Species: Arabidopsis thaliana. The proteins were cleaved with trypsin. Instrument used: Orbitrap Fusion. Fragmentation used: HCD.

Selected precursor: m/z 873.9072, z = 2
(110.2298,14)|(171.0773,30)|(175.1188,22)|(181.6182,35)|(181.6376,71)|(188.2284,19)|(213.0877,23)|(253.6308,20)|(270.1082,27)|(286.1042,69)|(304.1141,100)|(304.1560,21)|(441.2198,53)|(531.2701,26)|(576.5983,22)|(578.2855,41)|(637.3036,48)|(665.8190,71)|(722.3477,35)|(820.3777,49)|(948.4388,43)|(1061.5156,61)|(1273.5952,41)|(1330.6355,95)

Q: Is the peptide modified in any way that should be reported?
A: No, there is none to report.

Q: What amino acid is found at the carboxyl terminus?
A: R = arginine.

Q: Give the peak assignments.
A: y1 at 175.12, y2 at 304.16, y3 at 441.22, y4 at 578.29, y6 at 820.38, y7 at 948.44, y8 at 1061.52, y8²⁺ at 531.27, y10 at 1273.60, y10²⁺ at 637.30, y11 at 1330.64, y11²⁺ at 665.82, b3 at 304.11, b13²⁺ at 722.35, b2-H2O at 171.08, b3-H2O at 286.10, internal PD at 213.09, internal GPD at 270.11

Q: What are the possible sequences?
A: {"STDLGPDLQNQHHER": "99%"}